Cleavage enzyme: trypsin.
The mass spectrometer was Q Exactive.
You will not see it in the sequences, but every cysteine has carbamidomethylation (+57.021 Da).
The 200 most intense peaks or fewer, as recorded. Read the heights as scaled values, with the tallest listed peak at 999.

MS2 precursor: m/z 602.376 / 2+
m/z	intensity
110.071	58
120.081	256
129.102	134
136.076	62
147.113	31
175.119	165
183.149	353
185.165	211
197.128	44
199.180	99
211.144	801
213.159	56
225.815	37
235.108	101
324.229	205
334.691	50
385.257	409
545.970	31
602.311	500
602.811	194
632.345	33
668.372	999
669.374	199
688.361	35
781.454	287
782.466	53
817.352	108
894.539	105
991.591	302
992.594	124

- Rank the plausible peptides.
  LVPLLPADPLR
Posterior probability: 99%

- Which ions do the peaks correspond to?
  y1 (175.119) | int. PL-28 (183.149) | a2 (185.165) | int. VP (197.128) | int. PL (211.144) | b2 (213.159) | int. PLL (324.229) | y6^2 (334.691) | y3 (385.257) | y6 (668.372) | y6 iso1 (669.374) | y7 (781.454) | y8 (894.539) | y9 (991.591) | y9 iso1 (992.594)

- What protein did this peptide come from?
  Amine oxidase (LOC101253199, K4C8P2), residues 302 to 312.

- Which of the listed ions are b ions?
  b2.

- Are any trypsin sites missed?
  None.

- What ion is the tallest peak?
  It is y6 at m/z 668.372: the last 6 residues (PADPLR), charge 1+.